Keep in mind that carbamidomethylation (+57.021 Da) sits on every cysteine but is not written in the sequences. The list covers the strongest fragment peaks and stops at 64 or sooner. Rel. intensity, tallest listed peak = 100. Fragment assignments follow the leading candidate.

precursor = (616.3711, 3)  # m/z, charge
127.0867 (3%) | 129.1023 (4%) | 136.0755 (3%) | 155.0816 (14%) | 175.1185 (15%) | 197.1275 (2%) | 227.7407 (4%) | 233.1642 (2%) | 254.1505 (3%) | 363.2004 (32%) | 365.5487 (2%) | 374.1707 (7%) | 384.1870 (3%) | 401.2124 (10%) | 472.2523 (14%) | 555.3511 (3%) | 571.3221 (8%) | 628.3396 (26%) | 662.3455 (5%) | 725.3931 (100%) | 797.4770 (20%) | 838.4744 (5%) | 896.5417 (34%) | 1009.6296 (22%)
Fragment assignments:
y1 +R	175.1185
y3 +PE	401.2124
y4 +A	472.2523
y5 +V	571.3221
y6 +G	628.3396
y7 +P	725.3931
y7++	363.2004
y8 +L	838.4744
b5	555.3511
b7 +LE	797.4770
b8 +V	896.5417
b9 +L	1009.6296
y3-NH3	384.1870
int(PG-CO)	127.0867
int(PG)	155.0816
int(PGV)	254.1505
Rank 1: KLVDVLEVLLPGVAPER (secure)
Modifications: none
Chemical formula: C85H147N21O24
Calculated mass: 1846.0928 Da
Neutral mass: 1846.091 Da
Residues whose order the peaks leave open: K1-V5, L6-E7, P15-E16

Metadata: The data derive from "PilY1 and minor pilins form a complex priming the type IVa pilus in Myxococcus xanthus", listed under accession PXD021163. The sample analysed here came from Myxococcus xanthus DK 1622. Sample details: strain: DK1622 derivative. Proteins were subjected to digestion with trypsin. What were the spectra measured on? Q Exactive.